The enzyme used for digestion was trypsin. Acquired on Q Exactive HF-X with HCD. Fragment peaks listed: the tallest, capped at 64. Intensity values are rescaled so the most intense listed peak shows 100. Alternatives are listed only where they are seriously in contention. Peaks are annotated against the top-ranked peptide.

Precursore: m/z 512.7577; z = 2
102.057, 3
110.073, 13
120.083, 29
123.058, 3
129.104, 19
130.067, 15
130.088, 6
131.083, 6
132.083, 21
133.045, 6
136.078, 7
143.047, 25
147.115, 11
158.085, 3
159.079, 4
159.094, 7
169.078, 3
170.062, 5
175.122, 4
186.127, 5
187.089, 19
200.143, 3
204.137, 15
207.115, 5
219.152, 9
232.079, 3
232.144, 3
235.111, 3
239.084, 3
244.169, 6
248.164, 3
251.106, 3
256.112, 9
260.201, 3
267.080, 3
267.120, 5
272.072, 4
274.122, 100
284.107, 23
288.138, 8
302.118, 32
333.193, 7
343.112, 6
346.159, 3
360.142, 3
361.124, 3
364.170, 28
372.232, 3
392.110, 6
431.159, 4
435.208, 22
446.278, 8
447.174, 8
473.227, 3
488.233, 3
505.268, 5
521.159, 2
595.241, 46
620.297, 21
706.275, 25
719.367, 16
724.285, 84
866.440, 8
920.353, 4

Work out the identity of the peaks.
  102.06 E immonium
  120.08 F immonium
  129.10 y1-H2O
  130.09 y1-NH3
  131.08 a2
  147.12 y1
  159.08 b2
  248.16 y2
  288.14 b3-H2O
  505.27 y4
  620.30 y5
  719.37 y6
  866.44 y7

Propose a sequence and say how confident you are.
ASFVDEQTK - 0.99
Probably mixed in: DWEC(+57.02)AC(+57.02)GK (2+, m/z 513.20): y2 204.14, b2 302.12, y3 364.17, b3 431.16, y4 435.21, y5 595.24, y6 724.29